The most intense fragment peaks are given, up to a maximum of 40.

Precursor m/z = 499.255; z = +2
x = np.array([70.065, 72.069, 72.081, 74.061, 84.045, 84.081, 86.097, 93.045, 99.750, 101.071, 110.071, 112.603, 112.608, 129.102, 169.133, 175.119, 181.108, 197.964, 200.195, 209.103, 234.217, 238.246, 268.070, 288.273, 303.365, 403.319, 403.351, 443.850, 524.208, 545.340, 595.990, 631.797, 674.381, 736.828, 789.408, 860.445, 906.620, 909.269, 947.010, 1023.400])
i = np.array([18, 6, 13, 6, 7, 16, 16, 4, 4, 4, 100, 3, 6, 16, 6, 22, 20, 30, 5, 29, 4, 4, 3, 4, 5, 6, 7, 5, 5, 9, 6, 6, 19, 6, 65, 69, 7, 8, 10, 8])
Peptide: HADEAVSLR
Match confidence: near certain, 99%
Modified residues: none
Monoisotopic mass: 996.4989 Da
Cleavages seen: 6 of 8
Protein's organism: Schistosoma mansoni
Fragment matches:
110.071  imm H
860.445  y8
789.408  y7
209.103  b2
175.119  y1
181.108  a2
674.381  y6
86.097  imm L/I
72.081  imm V
545.340  y5
84.045  imm E-H2O
524.208  b5

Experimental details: The sample comes from Schistosoma mansoni. Dissected worm fragments were sonicated, denatured with RapiGest, reduced, alkylated and trypsin-digested; 700 ng of peptides per run were separated over a 90 min gradient on a Q Exactive HF in positive mode with Top16 DDA. Sample details: material: esophageal fragment of adult worm; time: adult, 45 days after mouse infection. Peptides were produced with trypsin as the protease. Spectra from Q Exactive HF.